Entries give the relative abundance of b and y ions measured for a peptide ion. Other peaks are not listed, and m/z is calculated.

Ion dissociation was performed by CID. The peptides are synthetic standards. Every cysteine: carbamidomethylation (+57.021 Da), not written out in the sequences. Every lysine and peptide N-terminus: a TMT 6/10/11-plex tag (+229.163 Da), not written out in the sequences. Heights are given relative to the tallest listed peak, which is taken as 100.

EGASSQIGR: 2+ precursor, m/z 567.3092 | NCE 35
175.1190 20 (y(1)),
232.1404 5 (y(2)),
237.1452 1 (y(4)^2),
345.2245 8 (y(3)),
359.2128 44 (b(1)),
359.6957 6 (y(7)^2),
388.2065 2 (y(8)^2),
416.2343 16 (b(2)),
473.2831 9 (y(4)),
487.2714 37 (b(3)),
560.3151 14 (y(5)),
574.3034 17 (b(4)),
647.3471 19 (y(6)),
661.3354 13 (b(5)),
718.3842 14 (y(7)),
775.4057 100 (y(8)),
789.3940 80 (b(6)),
902.4781 42 (b(7)),
959.4995 55 (b(8))

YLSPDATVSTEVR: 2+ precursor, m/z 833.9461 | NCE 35
274.1874 16 (y(2)),
393.2336 44 (b(1)),
403.2299 1 (y(3)),
504.2776 2 (y(4)),
506.3176 42 (b(2)),
591.3097 6 (y(5)),
593.3496 53 (b(3)),
690.3781 5 (y(6)),
791.4258 6 (y(7)),
805.4293 88 (b(5)),
862.4629 100 (y(8)),
876.4664 8 (b(6)),
977.5141 16 (b(7)),
1074.5426 68 (y(10)),
1076.5825 14 (b(8)),
1161.5746 54 (y(11)),
1163.6146 6 (b(9)),
1264.6622 3 (b(10)),
1274.6587 39 (y(12)),
1393.7048 26 (b(11)),
1492.7733 10 (b(12))

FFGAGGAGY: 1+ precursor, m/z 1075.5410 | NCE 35
377.2386 18 (b(1)),
524.3070 31 (b(2)),
552.2413 1 (y(7)),
581.3285 34 (b(3)),
652.3656 44 (b(4)),
699.3097 14 (y(8)),
709.3871 32 (b(5)),
766.4086 58 (b(6)),
837.4457 100 (b(7)),
894.4671 54 (b(8))

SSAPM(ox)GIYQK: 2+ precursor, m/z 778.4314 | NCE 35
317.2022 20 (b(1)),
376.2757 41 (y(1)),
404.2343 38 (b(2)),
475.2714 100 (b(3)),
504.3343 21 (y(2)),
541.2993 13 (y(7)^2),
572.3242 4 (b(4)),
576.8179 1 (y(8)^2),
667.3976 80 (y(3)),
719.3596 8 (b(5)),
780.4817 1 (y(4)),
837.5032 29 (y(5)),
889.4651 30 (b(7)),
984.5386 7 (y(6)),
1052.5284 16 (b(8)),
1081.5913 92 (y(7)),
1152.6284 16 (y(8)),
1180.5870 17 (b(9)),
1239.6605 14 (y(9))

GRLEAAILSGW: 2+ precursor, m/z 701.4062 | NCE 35
205.0972 6 (y(1)),
262.1186 13 (y(2)),
349.1506 9 (y(3)),
378.7319 6 (b(5)^2),
414.2505 33 (b(6)^2),
443.2928 4 (b(2)),
462.2347 12 (y(4)),
470.7925 67 (b(7)^2),
527.3345 100 (b(8)^2),
556.3768 10 (b(3)),
558.3140 1 (y(10)^2),
570.8505 77 (b(9)^2),
575.3188 3 (y(5)),
599.3613 59 (b(10)^2),
685.4194 13 (b(4)),
756.4565 6 (b(5)),
827.4937 24 (b(6)),
940.5778 55 (b(7)),
1053.6617 44 (b(8)),
1140.6938 14 (b(9)),
1197.7153 15 (b(10))

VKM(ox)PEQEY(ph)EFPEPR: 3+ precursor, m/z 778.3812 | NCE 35
272.1717 49 (y(2)),
329.2386 7 (b(1)),
343.7519 6 (b(2)^2),
417.2696 5 (b(3)^2),
498.2671 31 (y(4)),
530.3173 9 (b(5)^2),
594.3466 9 (b(6)^2),
645.3355 24 (y(5)),
658.8679 13 (b(7)^2),
686.4965 7 (b(2)),
780.3827 1 (b(8)^2),
833.5319 5 (b(3)),
844.9040 36 (b(9)^2),
918.4382 44 (b(10)^2),
966.9646 4 (b(11)^2),
1002.9524 9 (y(13)^2),
1017.4077 11 (y(7)),
1031.4858 100 (b(12)^2),
1059.6273 4 (b(5)),
1080.0122 4 (b(13)^2),
1146.4503 3 (y(8)),
1500.6042 5 (y(11))

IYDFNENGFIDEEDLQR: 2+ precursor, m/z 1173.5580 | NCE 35
343.2543 3 (b(1)),
416.2616 14 (y(3)),
506.3176 6 (b(2)),
531.2885 6 (y(4)),
621.3445 42 (b(3)),
660.3311 7 (y(5)),
768.4130 7 (b(4)),
789.3737 39 (y(6)),
882.4559 10 (b(5)),
904.4007 10 (y(7)),
1011.4985 20 (b(6)),
1017.4847 6 (y(8)),
1125.5414 10 (b(7)),
1182.5629 2 (b(8)),
1221.5746 100 (y(10)),
1329.6312 5 (b(9)),
1335.6176 7 (y(11)),
1442.7153 4 (b(10)),
1464.6602 2 (y(12)),
1557.7423 12 (b(11)),
1578.7030 3 (y(13)),
1686.7849 2 (b(12)),
1725.7715 13 (y(14)),
1815.8275 2 (b(13)),
1840.7985 2 (y(15)),
1930.8544 5 (b(14))

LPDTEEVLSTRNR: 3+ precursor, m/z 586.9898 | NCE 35
175.1190 3 (y(1)),
223.1351 1 (y(3)^2),
273.6590 2 (y(4)^2),
289.1619 5 (y(2)),
317.1750 4 (y(5)^2),
343.2543 31 (b(1)),
373.7170 5 (y(6)^2),
423.2512 37 (y(7)^2),
440.3070 4 (b(2)),
445.2630 2 (y(3)),
487.7725 26 (y(8)^2),
546.3107 3 (y(4)),
552.2938 3 (y(9)^2),
555.3340 64 (b(3)),
602.8177 66 (y(10)^2),
633.3427 13 (y(5)),
656.3817 12 (b(4)),
660.3311 5 (y(11)^2),
708.8575 100 (y(12)^2),
735.9037 15 (b(11)^2),
746.4268 8 (y(6)),
785.4243 30 (b(5)),
792.9252 36 (b(12)^2),
845.4952 2 (y(7)),
914.4669 45 (b(6)),
974.5378 1 (y(8)),
1013.5353 14 (b(7)),
1126.6193 2 (b(8))

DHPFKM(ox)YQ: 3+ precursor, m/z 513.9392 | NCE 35
241.6317 2 (b(2)^2),
290.1581 1 (b(3)^2),
310.1397 2 (y(2)),
345.1971 10 (b(1)),
363.6923 5 (b(4)^2),
457.1751 21 (y(3)),
481.2544 7 (y(5)^2),
482.2561 97 (b(2)),
529.7808 100 (y(6)^2),
542.3212 16 (b(5)^2),
579.3088 1 (b(3)),
598.3102 2 (y(7)^2),
615.8389 11 (b(6)^2),
697.3705 8 (b(7)^2),
814.4330 7 (y(4))

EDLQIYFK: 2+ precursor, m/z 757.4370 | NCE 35
359.2128 39 (b(1)),
376.2757 50 (y(1)),
474.2397 97 (b(2)),
523.3442 56 (y(2)),
578.3342 1 (y(7)^2),
587.3238 26 (b(3)),
686.4075 100 (y(3)),
715.3824 73 (b(4)),
799.4915 42 (y(4)),
828.4664 46 (b(5)),
927.5501 26 (y(5)),
991.5298 37 (b(6)),
1040.6342 77 (y(6)),
1138.5981 25 (b(7)),
1155.6611 23 (y(7))

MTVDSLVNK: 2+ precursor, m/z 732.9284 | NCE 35
361.2107 16 (b(1)),
376.2757 14 (y(1)),
462.2584 17 (b(2)),
490.3187 31 (y(2)),
561.3268 13 (b(3)),
589.3871 26 (y(3)),
676.3537 100 (b(4)),
702.4711 13 (y(4)),
763.3857 15 (b(5)),
789.5032 97 (y(5)),
876.4698 22 (b(6)),
904.5301 30 (y(6)),
975.5382 25 (b(7)),
1003.5985 15 (y(7)),
1089.5812 10 (b(8)),
1104.6462 29 (y(8))